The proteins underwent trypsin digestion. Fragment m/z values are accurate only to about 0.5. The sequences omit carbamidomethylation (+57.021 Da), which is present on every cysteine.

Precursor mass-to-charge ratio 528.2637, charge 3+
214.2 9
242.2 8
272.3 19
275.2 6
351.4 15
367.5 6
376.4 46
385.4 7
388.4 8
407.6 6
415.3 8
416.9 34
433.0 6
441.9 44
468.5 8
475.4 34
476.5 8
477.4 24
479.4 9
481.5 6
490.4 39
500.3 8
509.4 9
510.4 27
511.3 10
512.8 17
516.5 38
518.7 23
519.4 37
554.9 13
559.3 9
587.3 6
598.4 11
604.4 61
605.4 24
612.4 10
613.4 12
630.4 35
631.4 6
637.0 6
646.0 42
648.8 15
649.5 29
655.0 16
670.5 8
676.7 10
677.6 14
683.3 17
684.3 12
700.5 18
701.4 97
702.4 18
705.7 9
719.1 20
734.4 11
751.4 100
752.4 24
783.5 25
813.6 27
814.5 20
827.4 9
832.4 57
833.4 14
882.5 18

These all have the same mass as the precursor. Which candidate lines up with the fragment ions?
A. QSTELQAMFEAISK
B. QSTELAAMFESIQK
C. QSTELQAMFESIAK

The answer is B. How many b and y ions does each candidate match? 3 for A, 15 for B and 3 for C.

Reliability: very strong
Fragment annotation:
275.2: y2
351.4: b7(2+)
376.4: y6(2+)
388.4: y3
416.9: b8(2+)
433.0: y7-H2O(2+)
441.9: y7(2+)
475.4: y4
476.5: y4+i
477.4: y8(2+)
481.5: b9-H2O(2+)
490.4: b9(2+)
512.8: y9(2+)
554.9: b10(2+)
559.3: b5
587.3: y5-NH3
598.4: b11(2+)
604.4: y5
605.4: y5+i
612.4: b6-H2O
630.4: b6
631.4: b6+i
646.0: b12-H2O(2+)
655.0: b12(2+)
701.4: b7
702.4: b7+i
719.1: b13(2+) or y13-H2O(2+)
734.4: y6-NH3
751.4: y6
752.4: y6+i
832.4: b8
833.4: b8+i
882.5: y7